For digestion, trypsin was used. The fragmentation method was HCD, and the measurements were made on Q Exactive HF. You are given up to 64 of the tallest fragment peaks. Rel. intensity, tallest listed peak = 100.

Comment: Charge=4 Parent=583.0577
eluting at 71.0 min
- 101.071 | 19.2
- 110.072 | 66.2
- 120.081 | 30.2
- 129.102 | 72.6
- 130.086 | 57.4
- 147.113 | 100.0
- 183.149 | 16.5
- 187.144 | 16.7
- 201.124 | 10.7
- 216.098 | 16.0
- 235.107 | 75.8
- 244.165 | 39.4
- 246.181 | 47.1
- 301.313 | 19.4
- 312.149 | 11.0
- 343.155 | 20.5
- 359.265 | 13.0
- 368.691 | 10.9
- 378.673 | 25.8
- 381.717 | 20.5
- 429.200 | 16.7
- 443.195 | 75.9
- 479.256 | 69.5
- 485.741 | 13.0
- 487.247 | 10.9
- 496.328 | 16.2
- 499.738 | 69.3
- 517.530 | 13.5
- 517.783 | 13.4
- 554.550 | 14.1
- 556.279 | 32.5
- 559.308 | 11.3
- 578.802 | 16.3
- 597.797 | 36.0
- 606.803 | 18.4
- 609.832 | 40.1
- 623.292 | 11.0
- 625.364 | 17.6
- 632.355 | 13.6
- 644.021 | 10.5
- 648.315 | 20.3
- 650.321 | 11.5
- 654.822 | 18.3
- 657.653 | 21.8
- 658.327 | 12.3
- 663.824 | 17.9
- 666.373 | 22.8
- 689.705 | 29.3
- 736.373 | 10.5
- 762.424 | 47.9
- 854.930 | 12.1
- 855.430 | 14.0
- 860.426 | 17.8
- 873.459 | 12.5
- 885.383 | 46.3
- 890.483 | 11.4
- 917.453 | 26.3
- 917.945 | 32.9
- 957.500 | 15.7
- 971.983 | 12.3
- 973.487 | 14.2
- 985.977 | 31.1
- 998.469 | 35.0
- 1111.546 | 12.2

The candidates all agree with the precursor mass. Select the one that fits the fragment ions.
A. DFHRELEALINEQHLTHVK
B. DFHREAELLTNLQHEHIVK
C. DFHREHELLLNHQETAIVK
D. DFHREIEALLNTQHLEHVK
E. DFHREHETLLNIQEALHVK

Candidate B, DFHREAELLTNLQHEHIVK.

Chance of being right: 0.99
Assigned peaks:
- 147.113: y1
- 443.195: b7++
- 235.107: a2
- 129.102: y1-H2O
- 499.738: b8++
- 110.072: immonium H
- 130.086: y1-NH3
- 762.424: y6
- 246.181: y2
- 885.383: b7
- 609.832: y10++
- 597.797: b10-H2O++
- 998.469: b8
- 556.279: b9++
- 985.977: b16++
- 120.081: immonium F
- 689.705: y17+++
- 917.453: b15++
- 378.673: b6++
- 666.373: y11++
- 657.653: b16+++
- 381.717: y6++
- 343.155: b5++
- 101.071: immonium Q
- 606.803: b10++
- 654.822: b11-H2O++
- 663.824: b11++
- 625.364: y5
- 578.802: p-NH3++++
- 496.328: y4
- 216.098: int. TN
- 517.530: y17++++
- 517.783: y17++++ iso1
- 359.265: y3
- 873.459: y7-NH3
- 1111.546: b9
- 890.483: y7
- 559.308: y9++
- 644.021: y16+++